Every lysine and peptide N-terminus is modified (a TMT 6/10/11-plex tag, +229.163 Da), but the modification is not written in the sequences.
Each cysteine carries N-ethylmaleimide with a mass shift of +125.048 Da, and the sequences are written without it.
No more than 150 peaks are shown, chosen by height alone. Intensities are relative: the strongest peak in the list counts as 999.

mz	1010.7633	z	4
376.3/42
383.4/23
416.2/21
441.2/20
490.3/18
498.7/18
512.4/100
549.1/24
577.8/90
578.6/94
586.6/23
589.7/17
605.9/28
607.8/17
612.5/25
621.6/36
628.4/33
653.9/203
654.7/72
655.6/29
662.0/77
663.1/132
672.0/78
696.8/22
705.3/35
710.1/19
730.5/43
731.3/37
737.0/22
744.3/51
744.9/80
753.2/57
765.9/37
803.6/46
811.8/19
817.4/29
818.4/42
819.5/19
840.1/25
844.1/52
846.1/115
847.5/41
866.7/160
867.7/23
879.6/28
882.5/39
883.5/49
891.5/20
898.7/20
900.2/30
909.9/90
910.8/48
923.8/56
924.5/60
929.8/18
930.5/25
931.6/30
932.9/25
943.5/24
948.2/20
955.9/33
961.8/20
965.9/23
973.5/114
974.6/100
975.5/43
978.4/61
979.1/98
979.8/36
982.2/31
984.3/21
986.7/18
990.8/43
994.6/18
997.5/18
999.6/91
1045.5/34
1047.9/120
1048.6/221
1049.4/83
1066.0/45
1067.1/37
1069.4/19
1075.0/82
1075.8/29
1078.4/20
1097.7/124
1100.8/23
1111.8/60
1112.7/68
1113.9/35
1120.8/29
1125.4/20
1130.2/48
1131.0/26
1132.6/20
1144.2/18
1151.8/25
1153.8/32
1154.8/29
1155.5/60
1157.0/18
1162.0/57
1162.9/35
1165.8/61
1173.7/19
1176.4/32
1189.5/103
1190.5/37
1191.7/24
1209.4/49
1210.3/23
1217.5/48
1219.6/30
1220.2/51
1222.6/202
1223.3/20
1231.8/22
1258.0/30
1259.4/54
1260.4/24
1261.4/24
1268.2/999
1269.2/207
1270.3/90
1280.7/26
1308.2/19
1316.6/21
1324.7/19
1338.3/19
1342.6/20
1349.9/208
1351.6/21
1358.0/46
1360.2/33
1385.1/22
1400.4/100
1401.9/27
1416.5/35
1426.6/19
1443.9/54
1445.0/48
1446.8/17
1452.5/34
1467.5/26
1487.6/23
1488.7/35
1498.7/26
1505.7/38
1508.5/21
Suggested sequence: EGVLHEEMSTYPDEVFESPSEAALKDWEK, confident, 99%
Modifications: only the fixed ones; Calculated mass: 4039.0017 Da; Error: +5.5 ppm; Explained intensity: 29%; Bonds covered: 12 of 28; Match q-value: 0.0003; Source protein: Inactive rhomboid protein 1 (Rhbdf1, Q6PIX5); Protein positions: 266-294; Residues the ladder does not order: E1-G2, V3-L4, H5-E7, P12-E14, F16-E17, P19-E28
Annotated peaks:
376.3 → y1
416.2 → b2
512.4 → b7 2+
577.8 → b8 2+
628.4 → b4
846.1 → y18 3+
866.7 → y11 2+
909.9 → y12 2+
973.5 → b15 2+
1047.9 → y14 2+
1097.7 → y15 2+
1268.2 → y18 2+
1342.6 → b10
1349.9 → y19 2+
1400.4 → y20 2+
1505.7 → b11

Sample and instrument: The sample under study is from Mus musculus. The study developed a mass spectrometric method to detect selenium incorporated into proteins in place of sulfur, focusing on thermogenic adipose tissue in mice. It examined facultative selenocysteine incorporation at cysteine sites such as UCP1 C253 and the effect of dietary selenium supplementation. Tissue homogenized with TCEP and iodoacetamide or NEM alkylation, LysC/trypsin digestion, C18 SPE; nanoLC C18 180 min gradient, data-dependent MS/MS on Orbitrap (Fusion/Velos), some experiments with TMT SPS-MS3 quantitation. The peptides come from proteins digested with trypsin. Precursors were fragmented using CID; instrument: LTQ Orbitrap Velos. MS2 resolution: low (0.5 m/z tolerance).